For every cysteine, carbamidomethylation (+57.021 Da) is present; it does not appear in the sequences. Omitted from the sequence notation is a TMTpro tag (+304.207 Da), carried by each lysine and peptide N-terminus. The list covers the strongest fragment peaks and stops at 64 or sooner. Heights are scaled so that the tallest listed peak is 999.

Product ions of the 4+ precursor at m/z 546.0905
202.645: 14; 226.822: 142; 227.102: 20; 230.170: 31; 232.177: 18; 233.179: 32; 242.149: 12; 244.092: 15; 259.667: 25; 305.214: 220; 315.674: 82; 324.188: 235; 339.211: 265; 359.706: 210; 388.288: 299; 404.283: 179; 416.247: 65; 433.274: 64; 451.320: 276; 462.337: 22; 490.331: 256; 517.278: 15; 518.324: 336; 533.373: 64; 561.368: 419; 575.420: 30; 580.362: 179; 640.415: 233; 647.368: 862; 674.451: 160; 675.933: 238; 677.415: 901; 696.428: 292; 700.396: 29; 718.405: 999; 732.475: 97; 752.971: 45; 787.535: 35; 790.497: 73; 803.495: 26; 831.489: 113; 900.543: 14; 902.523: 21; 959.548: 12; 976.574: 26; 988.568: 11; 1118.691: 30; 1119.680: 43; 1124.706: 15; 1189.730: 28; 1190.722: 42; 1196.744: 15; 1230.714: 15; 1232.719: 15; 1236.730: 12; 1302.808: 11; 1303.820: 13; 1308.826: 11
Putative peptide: VNEALAGKLPEK (confidence 0.99)
Monoisotopic mass: 2180.3350 Da
Precursor mass error: -1.0 ppm
Explained intensity: 79%
Bond coverage: 11 of 11
Organism: Bdellovibrio bacteriovorus
Matched peaks: y(1) +K = 451.320, y(2) +E = 580.362, y(3) +P = 677.415, y(3)++ = 339.211, y(4) +L = 790.497, y(6)++ +GK = 640.415, y(7)++ +A = 675.933, y(8)++ +L = 732.475, b(1) +V = 404.283, b(2) +N = 518.324, b(3) +E = 647.368, b(4) +A = 718.405, b(5) +L = 831.489, b(6) +A = 902.523, b(7) +G = 959.548, b(8)++ +K = 696.428, b(9)++ +L = 752.971, b(4)-H2O = 700.396, a(2) = 490.331, a(5) = 803.495, internal PE = 227.102, internal LAG = 242.149, internal NE = 244.092, internal AGK = 561.368, internal LAGK = 674.451, tag ion = 305.214

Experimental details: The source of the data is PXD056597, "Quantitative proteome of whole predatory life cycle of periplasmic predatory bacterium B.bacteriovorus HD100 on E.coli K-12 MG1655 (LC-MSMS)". The analysed material came from Bdellovibrio bacteriovorus HD100. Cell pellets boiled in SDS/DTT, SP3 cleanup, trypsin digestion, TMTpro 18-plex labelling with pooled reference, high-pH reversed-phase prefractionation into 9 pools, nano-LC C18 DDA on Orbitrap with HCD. Experimental condition: strain: HD100 and K-12 MG1655; material: cell pellet; genotype: wild type; medium: Ca/HEPES buffer. Digested with trypsin. Acquisition was done on Orbitrap Fusion Lumos.